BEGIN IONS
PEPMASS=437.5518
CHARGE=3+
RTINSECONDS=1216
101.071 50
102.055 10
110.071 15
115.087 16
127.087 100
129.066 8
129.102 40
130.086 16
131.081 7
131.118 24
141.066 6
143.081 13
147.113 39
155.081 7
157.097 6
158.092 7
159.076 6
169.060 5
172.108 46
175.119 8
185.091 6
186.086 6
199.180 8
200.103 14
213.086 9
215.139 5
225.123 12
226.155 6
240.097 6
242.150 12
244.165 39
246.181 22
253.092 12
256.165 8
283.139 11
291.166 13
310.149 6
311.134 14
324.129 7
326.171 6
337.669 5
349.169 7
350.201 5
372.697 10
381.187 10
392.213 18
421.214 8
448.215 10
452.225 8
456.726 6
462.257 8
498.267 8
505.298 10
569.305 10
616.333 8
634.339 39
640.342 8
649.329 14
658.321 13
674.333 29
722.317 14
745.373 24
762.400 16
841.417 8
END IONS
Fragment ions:
m/z 147.113: y1 +K
m/z 246.181: y2 +V
m/z 498.267: y4 +HD
m/z 569.305: y5 +A
m/z 640.342: y6 +A
m/z 841.417: y8 +SN
m/z 421.214: y8^2
m/z 456.726: y9^2 +A
m/z 186.086: b2 +QG
m/z 129.102: y1-18
m/z 130.086: y1-17
m/z 448.215: y9-17^2
m/z 169.060: b2-17
m/z 240.097: b3-17
m/z 310.149: b4-18
m/z 311.134: b4-17
m/z 381.187: b5-18
m/z 452.225: b6-18
m/z 101.071: a1
m/z 158.092: a2
m/z 200.103: GAA internal
m/z 324.129: AHD internal
m/z 110.071: Imm-H
Rank 1: QGAAAASNAAHDVK
Match confidence: 0.99
Calculated monoisotopic mass: 1309.6375 Da
Intensity explained: 34%
Cleavages seen: 8 of 13
Source protein: Uncharacterized protein (D9Q98_001403, A0A9D4U1S6)
Species: Chlorella vulgaris
Neutral mass: 1309.634 Da
Order taken from the database: Q1-G2, S7-N8, H11-D12

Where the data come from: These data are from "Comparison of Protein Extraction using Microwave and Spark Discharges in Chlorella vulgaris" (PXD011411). Organism: Chlorella vulgaris. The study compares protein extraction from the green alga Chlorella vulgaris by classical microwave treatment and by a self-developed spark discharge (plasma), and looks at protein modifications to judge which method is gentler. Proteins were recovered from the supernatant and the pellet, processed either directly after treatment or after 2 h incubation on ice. Conditions of this sample: material: whole cells; treatment: spark discharge; extract: pellet; time: directly processed. Enzyme: trypsin. Instrument: Q Exactive (fragmentation by HCD).